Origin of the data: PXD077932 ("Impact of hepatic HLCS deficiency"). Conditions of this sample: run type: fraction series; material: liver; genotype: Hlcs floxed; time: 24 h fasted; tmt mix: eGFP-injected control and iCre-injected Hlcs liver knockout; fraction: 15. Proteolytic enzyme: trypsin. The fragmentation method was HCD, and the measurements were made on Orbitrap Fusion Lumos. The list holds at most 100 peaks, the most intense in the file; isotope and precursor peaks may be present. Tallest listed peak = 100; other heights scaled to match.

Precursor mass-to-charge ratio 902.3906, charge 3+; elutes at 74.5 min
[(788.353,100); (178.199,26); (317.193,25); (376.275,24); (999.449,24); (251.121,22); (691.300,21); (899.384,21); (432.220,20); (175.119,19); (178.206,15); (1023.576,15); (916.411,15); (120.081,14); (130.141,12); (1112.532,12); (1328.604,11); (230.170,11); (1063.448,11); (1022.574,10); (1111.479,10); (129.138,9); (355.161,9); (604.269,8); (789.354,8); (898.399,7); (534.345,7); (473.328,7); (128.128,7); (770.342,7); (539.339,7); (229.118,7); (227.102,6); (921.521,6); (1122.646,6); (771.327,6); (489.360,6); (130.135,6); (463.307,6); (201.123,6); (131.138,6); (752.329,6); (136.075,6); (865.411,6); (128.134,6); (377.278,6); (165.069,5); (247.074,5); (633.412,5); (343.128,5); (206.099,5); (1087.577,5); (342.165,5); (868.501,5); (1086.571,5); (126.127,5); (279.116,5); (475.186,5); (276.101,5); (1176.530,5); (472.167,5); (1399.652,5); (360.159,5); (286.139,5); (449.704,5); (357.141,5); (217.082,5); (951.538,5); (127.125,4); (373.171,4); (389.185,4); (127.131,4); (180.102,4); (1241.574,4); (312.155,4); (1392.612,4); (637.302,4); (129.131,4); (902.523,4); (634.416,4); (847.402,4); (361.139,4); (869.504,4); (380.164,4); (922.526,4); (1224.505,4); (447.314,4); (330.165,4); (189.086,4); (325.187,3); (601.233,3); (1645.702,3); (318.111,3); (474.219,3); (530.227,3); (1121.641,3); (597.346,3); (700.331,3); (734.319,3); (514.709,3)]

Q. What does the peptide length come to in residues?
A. Length: 25 residues.

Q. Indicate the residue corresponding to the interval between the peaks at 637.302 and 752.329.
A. It works out to 115.027, which fits aspartate (D) (residue mass 115.027).

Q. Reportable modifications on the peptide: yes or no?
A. The answer is yes: oxidation on M16.

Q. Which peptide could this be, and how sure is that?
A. MFTSGIDLMDMASELM[Oxidation]QPSGDDAAR - 99%

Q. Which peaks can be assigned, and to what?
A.
175.119  y1 +R
317.193  y3 +AA
432.220  y4 +D
604.269  y6 +GD
691.300  y7 +S
788.353  y8 +P
916.411  y9 +Q
1063.448  y10 +M[Oxidation]
1176.530  y11 +L
1392.612  y13 +SE
279.116  b2 +MF
380.164  b3 +T
637.302  b6 +SGI
752.329  b7 +D
865.411  b8 +L
1111.479  b10 +MD
770.342  y8-H2O
771.327  y8-NH3
898.399  y9-H2O
899.384  y9-NH3
449.704  y9-H2O²⁺
999.449  y10-CH4SO
1112.532  y11-CH4SO
1241.574  y12-CH4SO
1328.604  y13-CH4SO
1399.652  y14-CH4SO
1645.702  y16-CH4SO
734.319  b7-H2O
847.402  b8-H2O
1224.505  b11-H2O
251.121  a2
189.086  int. TS
201.123  int. ID-CO
217.082  int. SE
229.118  int. ID
247.074  int. MD
276.101  int. M[Oxidation]Q
286.139  int. GID
312.155  int. SEL-H2O
318.111  int. DMA
330.165  int. SEL
357.141  int. PSGD
360.159  int. DLM
373.171  int. SGID
389.185  int. LM[Oxidation]Q
472.167  int. PSGDD
475.186  int. DLMD
120.081  imm. F
126.127  tag reporter
127.125  tag reporter
127.131  tag reporter
128.128  tag reporter
128.134  tag reporter
129.131  tag reporter
129.138  tag reporter
130.135  tag reporter
130.141  tag reporter
131.138  tag reporter
789.354  y8+i

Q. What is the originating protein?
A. Delta(3,5)-Delta(2,4)-dienoyl-CoA isomerase, mitochondrial (Ech1, O35459), residues 112 to 136.